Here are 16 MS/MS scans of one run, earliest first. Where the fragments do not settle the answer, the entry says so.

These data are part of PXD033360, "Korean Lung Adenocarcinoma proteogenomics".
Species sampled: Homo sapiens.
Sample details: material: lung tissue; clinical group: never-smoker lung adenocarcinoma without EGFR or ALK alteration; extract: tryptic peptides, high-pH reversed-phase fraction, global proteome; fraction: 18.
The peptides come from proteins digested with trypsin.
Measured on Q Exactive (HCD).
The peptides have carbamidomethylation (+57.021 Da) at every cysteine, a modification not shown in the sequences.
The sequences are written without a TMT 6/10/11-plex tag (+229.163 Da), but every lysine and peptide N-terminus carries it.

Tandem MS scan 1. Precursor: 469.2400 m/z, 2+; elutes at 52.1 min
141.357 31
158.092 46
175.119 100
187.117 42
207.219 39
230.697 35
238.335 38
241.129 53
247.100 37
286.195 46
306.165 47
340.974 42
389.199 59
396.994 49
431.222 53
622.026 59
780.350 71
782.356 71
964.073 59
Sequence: no peptide assigned
Observed mass: 936.465 Da

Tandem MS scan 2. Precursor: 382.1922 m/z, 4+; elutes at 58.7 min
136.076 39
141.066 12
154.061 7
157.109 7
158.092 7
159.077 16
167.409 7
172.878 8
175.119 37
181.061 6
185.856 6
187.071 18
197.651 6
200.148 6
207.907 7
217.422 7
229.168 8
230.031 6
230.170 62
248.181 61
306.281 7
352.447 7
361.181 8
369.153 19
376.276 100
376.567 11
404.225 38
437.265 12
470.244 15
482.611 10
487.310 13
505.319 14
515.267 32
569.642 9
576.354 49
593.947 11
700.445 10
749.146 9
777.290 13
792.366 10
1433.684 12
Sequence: none found
Observed mass: 1524.740 Da

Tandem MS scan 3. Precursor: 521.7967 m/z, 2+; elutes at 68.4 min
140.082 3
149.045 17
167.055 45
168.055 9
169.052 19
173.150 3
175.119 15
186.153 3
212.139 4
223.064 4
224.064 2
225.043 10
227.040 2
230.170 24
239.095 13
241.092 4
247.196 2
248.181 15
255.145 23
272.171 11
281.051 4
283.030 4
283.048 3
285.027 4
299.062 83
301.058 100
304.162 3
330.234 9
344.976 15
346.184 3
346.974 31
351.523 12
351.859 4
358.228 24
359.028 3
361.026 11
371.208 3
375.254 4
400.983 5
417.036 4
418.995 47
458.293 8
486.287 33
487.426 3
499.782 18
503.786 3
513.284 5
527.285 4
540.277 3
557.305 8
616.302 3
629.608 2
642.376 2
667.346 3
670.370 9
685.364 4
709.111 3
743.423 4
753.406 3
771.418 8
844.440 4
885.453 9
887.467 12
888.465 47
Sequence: QQPSTPR
Probability: 75%
Also possible: something else [25%]
Observed mass: 1041.579 Da
Fragment assignments:
486.287,b2
230.170,intact tag
358.228,b1
255.145,y2-NH3
175.119,y1
272.171,y2
670.370,b4
330.234,a1
771.418,b5
458.293,a2
557.305,y5
513.284,precursor-NH3^2
685.364,y6
743.423,a5
540.277,y5-NH3
753.406,b5-H2O
667.346,y6-H2O
642.376,a4

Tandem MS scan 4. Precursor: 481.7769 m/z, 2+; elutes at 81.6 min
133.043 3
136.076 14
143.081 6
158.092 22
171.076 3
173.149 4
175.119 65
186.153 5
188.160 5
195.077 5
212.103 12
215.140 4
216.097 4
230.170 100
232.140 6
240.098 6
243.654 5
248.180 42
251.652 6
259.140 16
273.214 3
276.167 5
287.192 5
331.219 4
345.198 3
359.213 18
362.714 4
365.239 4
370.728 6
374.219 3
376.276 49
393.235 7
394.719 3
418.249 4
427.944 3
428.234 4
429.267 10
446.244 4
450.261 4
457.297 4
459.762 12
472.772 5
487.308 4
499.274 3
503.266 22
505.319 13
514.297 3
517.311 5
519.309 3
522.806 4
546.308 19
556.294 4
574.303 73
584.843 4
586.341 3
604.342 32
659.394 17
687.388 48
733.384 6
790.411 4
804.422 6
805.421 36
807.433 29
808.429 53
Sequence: ESGALTR
Probability: 85%
Also possible: something else [15%]
Protein: Transcription factor E4F1 (E4F1, Q66K89)
Residues: 259-265
Observed mass: 961.539 Da
Fragment assignments:
230.170,intact tag
574.303,b4
175.119,y1
687.388,b5
604.342,y6
158.092,y1-NH3
503.266,b3
546.308,a4
359.213,b1
659.394,a5
259.140,y2-NH3
517.311,y5
276.167,y2
472.772,precursor-H2O^2
216.097,internal SGA
331.219,a1
428.234,b2-H2O
556.294,b4-H2O
418.249,a2
446.244,b2

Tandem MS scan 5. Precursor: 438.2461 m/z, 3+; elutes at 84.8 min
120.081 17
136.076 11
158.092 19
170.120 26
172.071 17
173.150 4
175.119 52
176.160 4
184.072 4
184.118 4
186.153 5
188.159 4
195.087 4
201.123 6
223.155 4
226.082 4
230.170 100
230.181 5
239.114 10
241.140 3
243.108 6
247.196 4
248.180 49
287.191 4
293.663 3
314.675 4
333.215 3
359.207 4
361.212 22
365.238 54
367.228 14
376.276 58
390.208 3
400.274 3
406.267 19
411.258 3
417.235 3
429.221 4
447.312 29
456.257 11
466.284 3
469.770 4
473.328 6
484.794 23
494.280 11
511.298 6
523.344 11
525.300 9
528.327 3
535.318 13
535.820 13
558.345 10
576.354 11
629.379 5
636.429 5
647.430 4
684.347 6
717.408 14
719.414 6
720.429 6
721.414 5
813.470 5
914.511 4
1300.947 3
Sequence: no peptide assigned
Observed mass: 1311.716 Da

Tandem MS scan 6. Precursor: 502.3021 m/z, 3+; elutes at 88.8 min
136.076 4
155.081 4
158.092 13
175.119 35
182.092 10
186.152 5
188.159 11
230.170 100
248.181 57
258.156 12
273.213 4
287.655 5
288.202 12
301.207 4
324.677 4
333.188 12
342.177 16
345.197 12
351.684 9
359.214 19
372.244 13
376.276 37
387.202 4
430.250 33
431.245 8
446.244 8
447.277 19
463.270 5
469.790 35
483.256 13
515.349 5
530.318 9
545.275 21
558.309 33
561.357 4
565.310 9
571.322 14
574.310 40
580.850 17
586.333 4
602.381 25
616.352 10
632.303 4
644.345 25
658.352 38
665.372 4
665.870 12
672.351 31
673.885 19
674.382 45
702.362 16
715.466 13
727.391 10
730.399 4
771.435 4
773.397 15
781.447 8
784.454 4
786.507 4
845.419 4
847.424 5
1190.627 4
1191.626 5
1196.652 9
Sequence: DTQQALSRK
Probability: 80%
Also possible: something else [20%]
Observed mass: 1503.884 Da
Fragment assignments:
230.170,intact tag
574.310,b3
376.276,y1
602.381,y3-NH3
580.850,y8^2
702.362,b4
773.397,b5
715.466,y4-NH3
345.197,b1
565.310,b8^2
446.244,b2
515.349,y2-NH3
786.507,y5-NH3

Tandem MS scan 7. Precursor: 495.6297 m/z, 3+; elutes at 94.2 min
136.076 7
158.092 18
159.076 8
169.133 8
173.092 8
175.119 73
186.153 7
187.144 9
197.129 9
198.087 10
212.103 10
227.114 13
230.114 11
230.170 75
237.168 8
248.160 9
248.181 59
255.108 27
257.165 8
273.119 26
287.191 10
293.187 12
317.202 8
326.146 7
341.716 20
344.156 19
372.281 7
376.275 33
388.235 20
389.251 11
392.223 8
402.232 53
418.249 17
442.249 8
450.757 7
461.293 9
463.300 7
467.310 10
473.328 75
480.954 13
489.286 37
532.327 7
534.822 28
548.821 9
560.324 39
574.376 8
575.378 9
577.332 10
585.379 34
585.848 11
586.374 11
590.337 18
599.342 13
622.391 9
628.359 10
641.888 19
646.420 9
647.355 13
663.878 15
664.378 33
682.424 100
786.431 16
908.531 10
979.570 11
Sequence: no peptide assigned
Observed mass: 1483.867 Da

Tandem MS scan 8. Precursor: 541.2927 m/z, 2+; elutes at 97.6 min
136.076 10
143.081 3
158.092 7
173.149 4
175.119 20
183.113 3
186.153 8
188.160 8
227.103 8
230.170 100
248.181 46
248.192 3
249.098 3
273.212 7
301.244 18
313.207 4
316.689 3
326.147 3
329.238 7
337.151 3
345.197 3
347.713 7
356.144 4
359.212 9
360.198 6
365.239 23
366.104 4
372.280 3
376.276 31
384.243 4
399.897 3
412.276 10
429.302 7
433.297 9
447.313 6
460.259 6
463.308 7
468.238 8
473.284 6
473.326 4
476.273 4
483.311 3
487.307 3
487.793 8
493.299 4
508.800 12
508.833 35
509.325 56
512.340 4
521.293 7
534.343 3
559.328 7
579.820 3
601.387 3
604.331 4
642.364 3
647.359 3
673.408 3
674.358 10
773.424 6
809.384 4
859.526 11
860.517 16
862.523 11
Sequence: unassigned
Observed mass: 1080.571 Da

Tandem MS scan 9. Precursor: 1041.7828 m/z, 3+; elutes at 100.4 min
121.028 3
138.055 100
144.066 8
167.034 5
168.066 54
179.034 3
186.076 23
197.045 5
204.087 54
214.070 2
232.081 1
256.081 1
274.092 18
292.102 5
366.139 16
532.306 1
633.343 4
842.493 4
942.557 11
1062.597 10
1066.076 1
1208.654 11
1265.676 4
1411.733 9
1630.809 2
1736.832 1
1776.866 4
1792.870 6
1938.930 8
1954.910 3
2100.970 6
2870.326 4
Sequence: no peptide assigned
Observed mass: 3122.327 Da

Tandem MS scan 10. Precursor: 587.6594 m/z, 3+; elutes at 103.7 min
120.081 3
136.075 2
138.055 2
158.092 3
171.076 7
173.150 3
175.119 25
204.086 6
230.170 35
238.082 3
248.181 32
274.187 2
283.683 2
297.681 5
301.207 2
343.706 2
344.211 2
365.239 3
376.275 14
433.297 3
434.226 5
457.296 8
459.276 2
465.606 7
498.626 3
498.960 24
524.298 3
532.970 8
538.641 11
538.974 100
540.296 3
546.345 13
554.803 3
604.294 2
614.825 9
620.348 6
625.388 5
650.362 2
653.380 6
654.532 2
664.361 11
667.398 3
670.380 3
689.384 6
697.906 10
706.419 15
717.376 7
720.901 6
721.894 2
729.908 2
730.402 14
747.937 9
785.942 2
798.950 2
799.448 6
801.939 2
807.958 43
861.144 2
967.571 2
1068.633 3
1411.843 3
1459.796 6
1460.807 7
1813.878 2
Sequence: unassigned
Observed mass: 1759.956 Da

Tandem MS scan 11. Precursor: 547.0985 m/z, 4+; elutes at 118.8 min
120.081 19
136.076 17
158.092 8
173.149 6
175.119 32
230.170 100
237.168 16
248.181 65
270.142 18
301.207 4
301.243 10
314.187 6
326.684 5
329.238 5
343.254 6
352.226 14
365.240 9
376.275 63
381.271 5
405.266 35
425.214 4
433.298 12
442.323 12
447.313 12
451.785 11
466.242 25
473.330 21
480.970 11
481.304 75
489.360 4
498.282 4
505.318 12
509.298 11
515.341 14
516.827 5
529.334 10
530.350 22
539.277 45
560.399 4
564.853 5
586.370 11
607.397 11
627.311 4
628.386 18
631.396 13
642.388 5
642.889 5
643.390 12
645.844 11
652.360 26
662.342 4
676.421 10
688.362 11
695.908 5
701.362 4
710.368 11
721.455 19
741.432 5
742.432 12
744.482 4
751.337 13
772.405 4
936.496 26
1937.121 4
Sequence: GKKPDIDITGPK
Probability: 90%
Protein: Neuroblast differentiation-associated protein AHNAK (AHNAK, Q09666)
Residues: 3373-3384
Observed mass: 2184.365 Da
Fragment assignments:
230.170,intact tag
481.304,b7^3
376.275,y1
405.266,b5^3
530.350,y3
473.330,y2
721.455,b7^2
237.168,y2^2
631.396,y4
607.397,b5^2
744.482,y5

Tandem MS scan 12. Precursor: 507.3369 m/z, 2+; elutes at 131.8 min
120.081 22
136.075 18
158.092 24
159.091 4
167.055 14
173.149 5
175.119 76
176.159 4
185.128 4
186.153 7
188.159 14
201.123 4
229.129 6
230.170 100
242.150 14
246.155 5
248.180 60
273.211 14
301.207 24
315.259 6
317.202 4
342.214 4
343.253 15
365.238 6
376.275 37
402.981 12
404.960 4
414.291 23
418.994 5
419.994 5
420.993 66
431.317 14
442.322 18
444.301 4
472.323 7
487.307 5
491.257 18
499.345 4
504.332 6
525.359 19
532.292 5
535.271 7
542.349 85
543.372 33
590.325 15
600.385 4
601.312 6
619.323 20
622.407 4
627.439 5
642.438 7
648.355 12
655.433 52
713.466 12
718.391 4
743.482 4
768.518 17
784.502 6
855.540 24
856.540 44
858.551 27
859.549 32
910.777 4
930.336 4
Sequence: AIQLIAR
Probability: 70%
Also possible: ALQIIAR [5%]; ALQLLAR [5%]; something else [20%]
Observed mass: 1012.659 Da
Fragment assignments for the first candidate:
230.170,intact tag
542.349,b3
175.119,y1
655.433,b4
301.207,b1
158.092,y1-NH3
414.291,b2
768.518,b5
273.211,a1
713.466,y6
472.323,y4
229.129,y2-NH3
246.155,y2
627.439,a4
342.214,y3-NH3
600.385,y5

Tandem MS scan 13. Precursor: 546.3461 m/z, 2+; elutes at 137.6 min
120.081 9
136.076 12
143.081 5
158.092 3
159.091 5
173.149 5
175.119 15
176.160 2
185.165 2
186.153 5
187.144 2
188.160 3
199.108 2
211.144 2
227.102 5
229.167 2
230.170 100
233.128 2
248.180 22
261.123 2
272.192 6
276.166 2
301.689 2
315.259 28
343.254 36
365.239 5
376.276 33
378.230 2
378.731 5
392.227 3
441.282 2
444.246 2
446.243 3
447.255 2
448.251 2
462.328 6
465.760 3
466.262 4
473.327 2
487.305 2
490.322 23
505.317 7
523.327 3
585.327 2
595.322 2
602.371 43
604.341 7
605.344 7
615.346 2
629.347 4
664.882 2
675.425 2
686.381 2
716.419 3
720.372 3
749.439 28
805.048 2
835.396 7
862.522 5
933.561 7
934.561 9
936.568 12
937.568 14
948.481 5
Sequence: no peptide assigned
Observed mass: 1090.678 Da

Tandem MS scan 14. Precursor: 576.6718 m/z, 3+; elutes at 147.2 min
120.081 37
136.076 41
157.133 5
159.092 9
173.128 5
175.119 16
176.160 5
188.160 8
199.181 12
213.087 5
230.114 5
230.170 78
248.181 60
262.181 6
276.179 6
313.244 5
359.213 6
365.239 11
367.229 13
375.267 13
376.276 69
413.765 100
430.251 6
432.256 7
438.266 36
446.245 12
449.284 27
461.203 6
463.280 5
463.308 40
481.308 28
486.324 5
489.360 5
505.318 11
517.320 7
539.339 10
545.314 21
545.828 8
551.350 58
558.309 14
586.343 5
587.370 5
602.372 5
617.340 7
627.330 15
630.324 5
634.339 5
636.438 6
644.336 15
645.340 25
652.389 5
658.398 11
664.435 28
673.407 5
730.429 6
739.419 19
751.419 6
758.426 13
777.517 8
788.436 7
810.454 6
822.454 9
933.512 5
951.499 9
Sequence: unassigned
Observed mass: 1726.994 Da

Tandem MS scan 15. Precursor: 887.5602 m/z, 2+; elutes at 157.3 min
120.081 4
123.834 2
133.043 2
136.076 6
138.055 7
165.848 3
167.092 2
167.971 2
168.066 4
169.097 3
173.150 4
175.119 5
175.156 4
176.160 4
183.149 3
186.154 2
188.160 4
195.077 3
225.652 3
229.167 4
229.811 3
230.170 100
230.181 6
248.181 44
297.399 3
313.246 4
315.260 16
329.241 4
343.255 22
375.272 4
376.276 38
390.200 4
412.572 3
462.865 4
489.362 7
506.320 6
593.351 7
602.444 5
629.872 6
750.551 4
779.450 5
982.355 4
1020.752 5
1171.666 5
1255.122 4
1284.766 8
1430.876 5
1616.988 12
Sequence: none found
Observed mass: 1773.106 Da

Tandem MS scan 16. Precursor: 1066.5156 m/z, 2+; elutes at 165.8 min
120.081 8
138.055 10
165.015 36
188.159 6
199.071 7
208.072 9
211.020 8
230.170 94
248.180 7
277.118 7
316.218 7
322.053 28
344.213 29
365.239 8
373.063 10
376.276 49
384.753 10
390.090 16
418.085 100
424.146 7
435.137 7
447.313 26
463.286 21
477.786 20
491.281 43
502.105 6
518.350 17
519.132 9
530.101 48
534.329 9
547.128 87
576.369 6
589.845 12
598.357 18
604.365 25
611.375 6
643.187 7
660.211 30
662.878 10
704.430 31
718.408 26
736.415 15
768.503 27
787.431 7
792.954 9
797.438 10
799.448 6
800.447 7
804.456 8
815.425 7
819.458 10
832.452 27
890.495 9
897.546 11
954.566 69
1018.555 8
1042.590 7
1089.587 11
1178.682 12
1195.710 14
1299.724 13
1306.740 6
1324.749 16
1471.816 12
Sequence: no peptide assigned
Observed mass: 2131.017 Da
A peptide near this m/z would explain some peaks: NFINNPLAQADWAAK/2 at m/z 1066.09, with y1 376.276, y2 447.313, b2 491.281, y3 518.350, b3 604.365, y4 704.430, b4 718.408, y5 819.458, b5 832.452, y6 890.495, y7 1018.555, b7 1042.590, y8 1089.587, y10 1299.724